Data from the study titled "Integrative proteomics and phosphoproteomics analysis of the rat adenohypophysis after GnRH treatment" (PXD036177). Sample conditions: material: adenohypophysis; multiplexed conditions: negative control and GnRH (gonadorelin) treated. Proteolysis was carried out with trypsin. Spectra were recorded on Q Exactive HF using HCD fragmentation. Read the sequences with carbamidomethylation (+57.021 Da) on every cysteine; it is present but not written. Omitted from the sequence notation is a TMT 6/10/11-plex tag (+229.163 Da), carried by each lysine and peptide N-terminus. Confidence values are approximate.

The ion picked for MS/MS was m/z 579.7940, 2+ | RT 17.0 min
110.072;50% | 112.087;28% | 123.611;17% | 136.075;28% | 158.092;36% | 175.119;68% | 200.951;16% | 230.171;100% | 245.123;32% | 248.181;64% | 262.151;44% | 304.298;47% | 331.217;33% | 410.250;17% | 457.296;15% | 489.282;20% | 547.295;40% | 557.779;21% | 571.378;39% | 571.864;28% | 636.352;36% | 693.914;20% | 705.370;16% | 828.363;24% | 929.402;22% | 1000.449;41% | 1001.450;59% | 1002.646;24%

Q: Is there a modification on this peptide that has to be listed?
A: None to report.

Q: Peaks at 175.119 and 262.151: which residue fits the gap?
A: A gap of 87.032 fits serine (S), residue mass 87.032.

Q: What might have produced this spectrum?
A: TTGFCTSR
Reliability: 98%

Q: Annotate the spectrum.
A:
y1+	175.12
y2+	262.15
y7+	828.36
b1+	331.22
b3+	489.28
b4+	636.35
y1-NH3+	158.09
y2-NH3+	245.12
immonium R-NH3	112.09
intact tag	230.17

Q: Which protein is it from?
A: Collagen alpha-1(XI) chain (Col11a1, P20909), residues 56 to 63.

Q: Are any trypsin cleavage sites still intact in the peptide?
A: No site was missed.